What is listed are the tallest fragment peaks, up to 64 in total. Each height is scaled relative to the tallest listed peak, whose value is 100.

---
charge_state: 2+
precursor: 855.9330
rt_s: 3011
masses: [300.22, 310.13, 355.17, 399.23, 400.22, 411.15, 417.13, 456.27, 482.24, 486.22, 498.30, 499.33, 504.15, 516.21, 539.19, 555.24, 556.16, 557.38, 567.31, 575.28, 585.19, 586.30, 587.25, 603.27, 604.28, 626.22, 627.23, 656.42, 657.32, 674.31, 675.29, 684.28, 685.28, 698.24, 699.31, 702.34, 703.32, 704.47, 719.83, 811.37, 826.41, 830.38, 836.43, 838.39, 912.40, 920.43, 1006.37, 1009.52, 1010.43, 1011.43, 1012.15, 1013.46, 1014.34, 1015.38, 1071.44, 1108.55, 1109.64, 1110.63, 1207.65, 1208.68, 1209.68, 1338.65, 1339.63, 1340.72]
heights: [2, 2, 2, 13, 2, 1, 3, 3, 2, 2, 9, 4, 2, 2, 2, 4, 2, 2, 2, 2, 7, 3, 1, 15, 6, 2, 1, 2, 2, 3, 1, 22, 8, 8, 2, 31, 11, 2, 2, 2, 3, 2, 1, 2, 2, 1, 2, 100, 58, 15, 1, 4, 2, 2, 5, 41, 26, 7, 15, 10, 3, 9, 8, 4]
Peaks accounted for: 1009.52: y9 | 1010.43: y9 isotope | 1108.55: y10 | 702.34: b7 | 1109.64: y10 isotope | 684.28: b7-H2O | 1207.65: y11 | 603.27: b6 | 703.32: b7 isotope | 1208.68: y11 isotope | 1338.65: y12 | 698.24: y6 | 1339.63: y12 isotope | 585.19: b6-H2O | 1013.46: b10 | 586.30: b6-H2O isotope | 674.31: a7 | 504.15: b5 | 355.17: b4-H2O | 912.40: y8 | 575.28: a6 | 482.24: y4 | 811.37: y7 | 486.22: b5-H2O | 1014.34: b10 isotope | 699.31: y6 isotope
Candidate: GESVMVVPTLSEEEAK(+6) (very strong)
Modified residues: a heavy SILAC label on K16 | Formula: C66[13C]6H121N17O28S | Calculated mass: 1709.8489 Da | Error: +1.5 ppm | Explained intensity: 75% | Organism: Mus musculus | Neutral mass: 1709.851 Da

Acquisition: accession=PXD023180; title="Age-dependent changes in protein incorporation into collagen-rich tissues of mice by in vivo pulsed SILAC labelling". The sample derives from Mus musculus. Digestion protease: trypsin. Spectra were acquired by CID fragmentation. Expect fragment mass errors of up to 0.5 m/z.